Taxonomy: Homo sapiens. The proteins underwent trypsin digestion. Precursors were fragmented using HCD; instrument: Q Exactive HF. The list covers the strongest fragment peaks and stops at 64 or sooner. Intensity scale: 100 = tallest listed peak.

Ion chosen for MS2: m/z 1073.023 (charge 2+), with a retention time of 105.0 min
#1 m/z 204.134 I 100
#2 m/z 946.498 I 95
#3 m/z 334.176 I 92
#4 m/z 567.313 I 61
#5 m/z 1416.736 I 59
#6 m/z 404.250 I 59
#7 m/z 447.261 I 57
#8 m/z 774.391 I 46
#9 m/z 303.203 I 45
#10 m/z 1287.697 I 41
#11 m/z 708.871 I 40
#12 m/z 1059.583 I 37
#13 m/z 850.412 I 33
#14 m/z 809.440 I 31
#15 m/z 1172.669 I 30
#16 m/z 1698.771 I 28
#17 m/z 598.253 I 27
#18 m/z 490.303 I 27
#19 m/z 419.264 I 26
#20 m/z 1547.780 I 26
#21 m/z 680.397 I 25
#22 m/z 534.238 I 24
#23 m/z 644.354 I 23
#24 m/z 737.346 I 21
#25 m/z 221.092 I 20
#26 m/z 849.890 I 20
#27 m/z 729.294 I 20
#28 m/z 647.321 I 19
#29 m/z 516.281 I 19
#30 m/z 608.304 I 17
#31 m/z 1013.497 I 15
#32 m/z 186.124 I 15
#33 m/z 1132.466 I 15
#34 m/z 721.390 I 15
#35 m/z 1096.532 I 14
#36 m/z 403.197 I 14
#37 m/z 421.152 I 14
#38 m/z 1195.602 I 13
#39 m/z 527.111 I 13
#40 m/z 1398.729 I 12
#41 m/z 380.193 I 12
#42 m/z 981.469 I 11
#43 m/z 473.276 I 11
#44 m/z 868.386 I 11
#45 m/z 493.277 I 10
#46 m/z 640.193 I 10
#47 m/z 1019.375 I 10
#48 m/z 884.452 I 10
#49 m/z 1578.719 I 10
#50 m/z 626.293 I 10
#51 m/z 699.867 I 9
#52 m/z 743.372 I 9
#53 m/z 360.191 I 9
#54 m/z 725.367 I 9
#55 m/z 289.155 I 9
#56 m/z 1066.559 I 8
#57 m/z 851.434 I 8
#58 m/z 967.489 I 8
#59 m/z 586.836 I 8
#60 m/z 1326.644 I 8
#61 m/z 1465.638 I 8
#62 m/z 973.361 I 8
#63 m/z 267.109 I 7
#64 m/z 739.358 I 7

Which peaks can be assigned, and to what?
ion	m/z
y2-H2O	186.124
y2	204.134
b2	221.092
internal HE	267.109
y3	303.203
b3	334.176
internal IHE	380.193
y4	404.250
a4	419.264
b4	447.261
internal LIHE	493.277
internal C(triox)MED	527.111
y5	567.313
y10²⁺	586.836
b5	598.253
y11²⁺	644.354
y6	680.397
y12-H2O²⁺	699.867
y12²⁺	708.871
b6	729.294
y13²⁺	774.391
y7	809.440
y14²⁺	849.890
y8	946.498
b8	973.361
y9	1059.583
y10	1172.669
y11	1287.697
y12-H2O	1398.729
y12	1416.736
b12	1465.638
y13	1547.780
b13	1578.719
y14	1698.771

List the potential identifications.
#1 YGIIC(triox)MEDLIHEIYTVGK	0.90